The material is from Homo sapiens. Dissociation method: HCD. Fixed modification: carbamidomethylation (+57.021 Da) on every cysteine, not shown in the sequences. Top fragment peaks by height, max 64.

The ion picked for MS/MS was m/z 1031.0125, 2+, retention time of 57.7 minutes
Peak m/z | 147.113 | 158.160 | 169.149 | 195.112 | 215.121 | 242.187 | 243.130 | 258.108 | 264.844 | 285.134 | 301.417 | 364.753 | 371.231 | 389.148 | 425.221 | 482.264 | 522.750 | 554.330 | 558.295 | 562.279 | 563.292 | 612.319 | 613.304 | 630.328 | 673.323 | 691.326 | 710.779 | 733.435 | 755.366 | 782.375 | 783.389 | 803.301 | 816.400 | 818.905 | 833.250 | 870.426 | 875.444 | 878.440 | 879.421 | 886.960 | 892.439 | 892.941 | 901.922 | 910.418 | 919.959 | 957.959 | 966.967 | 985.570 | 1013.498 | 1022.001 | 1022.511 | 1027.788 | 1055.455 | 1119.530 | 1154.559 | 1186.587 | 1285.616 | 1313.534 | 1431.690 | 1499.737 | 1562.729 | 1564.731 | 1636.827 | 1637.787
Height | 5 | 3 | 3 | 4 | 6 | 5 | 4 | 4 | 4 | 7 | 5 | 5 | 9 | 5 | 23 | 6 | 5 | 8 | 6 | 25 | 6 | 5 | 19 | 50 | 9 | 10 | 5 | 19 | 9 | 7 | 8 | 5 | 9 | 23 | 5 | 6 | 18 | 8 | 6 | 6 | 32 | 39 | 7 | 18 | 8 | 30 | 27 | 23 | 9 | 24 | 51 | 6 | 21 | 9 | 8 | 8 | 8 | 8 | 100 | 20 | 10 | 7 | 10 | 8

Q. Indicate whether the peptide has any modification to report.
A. No, none.

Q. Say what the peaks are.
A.
- 147.113: y1
- 425.221: y3
- 562.279: y4
- 691.326: y5
- 875.444: y7
- 1119.530: y9
- 1431.690: y12
- 1562.729: y13
- 910.418: y15^2+
- 966.967: y16^2+
- 242.187: b2
- 371.231: b3
- 630.328: b5
- 1186.587: b10
- 1499.737: b13
- 1636.827: b14
- 818.905: b14^2+
- 892.439: b15^2+
- 957.959: b16^2+
- 673.323: y5-H2O
- 901.922: y15-NH3^2+
- 482.264: b4-NH3
- 612.319: b5-H2O
- 613.304: b5-NH3
- 1022.001: p-H2O^2+
- 1022.511: p-NH3^2+
- 258.108: internal EQ
- 285.134: internal HF
- 389.148: internal EQM
- 892.941: b15^2+ isotope

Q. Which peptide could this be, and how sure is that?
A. KLEQMPSKEDAIEHFMK - high, 99%